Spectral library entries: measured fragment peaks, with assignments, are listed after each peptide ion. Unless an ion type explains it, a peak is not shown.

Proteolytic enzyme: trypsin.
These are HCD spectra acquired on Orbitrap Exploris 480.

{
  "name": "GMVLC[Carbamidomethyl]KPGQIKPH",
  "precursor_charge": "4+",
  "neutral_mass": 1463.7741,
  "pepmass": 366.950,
  "mz_values": [110.071, 156.076, 161.073, 191.117, 253.128, 388.723, 532.784, 589.327, 776.437],
  "intensity_values": [45, 26, 55, 100, 38, 22, 28, 21, 69],
  "ann": ["imm. H", "y1", "a2", "y3^2", "y2", "y7^2", "y9^2", "y10^2", "y7"]
}
Posterior probability: 0.99

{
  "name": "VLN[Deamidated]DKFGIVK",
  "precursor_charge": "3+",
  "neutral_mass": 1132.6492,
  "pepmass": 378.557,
  "mz_values": [120.080, 129.101, 130.085, 147.112, 185.164, 246.180, 395.227, 403.739, 452.247, 461.251, 563.355, 921.503],
  "intensity_values": [100, 86, 30, 56, 22, 13, 14, 6, 39, 11, 10, 7],
  "ann": ["imm. F", "y1-H2O", "y1-NH3", "y1", "a2", "y2", "y7-NH3^2", "y7^2", "y8-H2O^2", "y8^2", "y5", "y8"]
}
Posterior probability: 0.98